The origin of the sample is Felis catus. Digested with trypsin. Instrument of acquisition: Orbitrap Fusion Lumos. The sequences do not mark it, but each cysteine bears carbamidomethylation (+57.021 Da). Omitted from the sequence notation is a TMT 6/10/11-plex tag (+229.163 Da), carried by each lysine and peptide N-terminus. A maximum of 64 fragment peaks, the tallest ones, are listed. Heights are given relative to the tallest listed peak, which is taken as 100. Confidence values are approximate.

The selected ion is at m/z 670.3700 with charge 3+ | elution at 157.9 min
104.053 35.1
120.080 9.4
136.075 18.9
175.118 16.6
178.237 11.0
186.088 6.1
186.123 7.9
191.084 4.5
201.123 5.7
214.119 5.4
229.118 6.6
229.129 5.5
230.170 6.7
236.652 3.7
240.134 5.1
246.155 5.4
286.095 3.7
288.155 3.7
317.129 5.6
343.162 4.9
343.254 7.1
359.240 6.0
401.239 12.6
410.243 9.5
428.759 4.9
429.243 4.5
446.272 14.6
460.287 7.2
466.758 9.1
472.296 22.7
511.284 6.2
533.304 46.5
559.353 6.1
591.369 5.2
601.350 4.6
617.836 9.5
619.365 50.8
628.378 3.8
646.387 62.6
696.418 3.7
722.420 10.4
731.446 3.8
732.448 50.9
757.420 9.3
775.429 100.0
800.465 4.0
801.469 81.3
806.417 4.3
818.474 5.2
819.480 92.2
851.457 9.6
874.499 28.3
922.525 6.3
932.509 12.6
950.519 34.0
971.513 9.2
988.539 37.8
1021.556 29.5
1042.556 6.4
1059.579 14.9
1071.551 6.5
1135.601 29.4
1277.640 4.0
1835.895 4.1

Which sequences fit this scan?
LEFLSMANVELSSLAR, probability 99%

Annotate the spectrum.
imm(M) at 104.053, imm(F) at 120.080, y1 at 175.118, internal-AN at 186.088, internal-NV-CO at 186.123, internal-LS at 201.123, internal-NV at 214.119, internal-VE at 229.118, y2-NH3 at 229.129, cleaved tag at 230.170, y2 at 246.155, internal-LSS at 288.155, internal-MAN at 317.129, internal-NVE at 343.162, b1 at 343.254, y3 at 359.240, internal-LSSL at 401.239, y4-NH3 at 429.243, y4 at 446.272, b2 at 472.296, y5 at 533.304, a3 at 591.369, b3-H2O at 601.350, b3 at 619.365, y6-H2O at 628.378, y6 at 646.387, b4 at 732.448, y7-H2O at 757.420, y7 at 775.429, b5-H2O at 801.469, b5 at 819.480, y8 at 874.499, a6 at 922.525, b6-H2O at 932.509, b6 at 950.519, y9-NH3 at 971.513, y9 at 988.539, b7 at 1021.556, y10-NH3 at 1042.556, y10 at 1059.579, b8 at 1135.601, y12 at 1277.640

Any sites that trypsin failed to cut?
No missed sites.

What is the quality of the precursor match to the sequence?
Theoretical m/z = 670.3695, thus error = +0.8 ppm.

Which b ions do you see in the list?
b1, b2, b3, b4, b5, b6, b7 and b8.

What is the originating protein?
Acidic leucine-rich nuclear phosphoprotein 32 family member (ANP32E, A0ABI8ABQ6), residues 44 to 59.